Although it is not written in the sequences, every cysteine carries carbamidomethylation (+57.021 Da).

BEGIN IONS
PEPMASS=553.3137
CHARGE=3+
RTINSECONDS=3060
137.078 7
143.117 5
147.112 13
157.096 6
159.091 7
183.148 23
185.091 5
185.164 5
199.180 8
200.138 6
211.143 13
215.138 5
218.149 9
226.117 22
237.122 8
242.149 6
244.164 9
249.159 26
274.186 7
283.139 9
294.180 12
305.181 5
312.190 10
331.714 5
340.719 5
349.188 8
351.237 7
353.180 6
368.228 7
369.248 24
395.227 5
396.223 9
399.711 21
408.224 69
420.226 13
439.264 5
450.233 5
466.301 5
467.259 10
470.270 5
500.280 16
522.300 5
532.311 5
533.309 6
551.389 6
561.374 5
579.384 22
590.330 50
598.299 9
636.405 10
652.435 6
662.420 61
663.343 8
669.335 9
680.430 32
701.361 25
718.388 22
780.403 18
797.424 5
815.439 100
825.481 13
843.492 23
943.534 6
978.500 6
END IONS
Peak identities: 147.11 -> y1 +K; 218.15 -> y2 +A; 349.19 -> y3 +M; 420.23 -> y4 +A; 533.31 -> y5 +L; 590.33 -> y6 +G; 718.39 -> y7 +Q; 815.44 -> y8 +P; 408.22 -> y8++; 978.50 -> y9 +Y; 369.25 -> b3 +[Delta:H(2)C(2)]-KLT; 466.30 -> b4 +P; 579.38 -> b5 +I; 680.43 -> b6 +T; 340.72 -> b6++; 843.49 -> b7 +Y; 200.14 -> y2-H2O; 701.36 -> y7-NH3; 399.71 -> y8-NH3++; 351.24 -> b3-H2O; 561.37 -> b5-H2O; 662.42 -> b6-H2O; 331.71 -> b6-H2O++; 825.48 -> b7-H2O; 551.39 -> a5; 652.44 -> a6; 183.15 -> int. PI-CO; 211.14 -> int. PI; 215.14 -> int. LT; 226.12 -> int. PQ; 242.15 -> int. GLA; 283.14 -> int. PQG; 294.18 -> int. LTP-H2O; 312.19 -> int. LTP; 396.22 -> int. PQGL; 467.26 -> int. PQGLA; 598.30 -> int. PQGLAM
Suggested sequence: [Delta:H(2)C(2)]-KLTPITYPQGLAMAK
Chance of being right: 0.85
Modifications: an acetaldehyde adduct on the N-terminus
Precursor mass error: -4.8 ppm
Bonds covered: 12 of 14
Species: Mus musculus
Residues whose order the peaks leave open: K1-T3

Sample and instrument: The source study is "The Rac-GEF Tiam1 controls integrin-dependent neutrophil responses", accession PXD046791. Source organism: Mus musculus. Recorded for this sample: material: neutrophils; treatment: fMLP; bait GST-Rac1-G15A; extract: GST-Rac1-G15A pull-down, high-pH reversed-phase fractions. Peptides were produced with trypsin as the protease. Peptides were fragmented with HCD and the spectra were recorded on Orbitrap Fusion Lumos.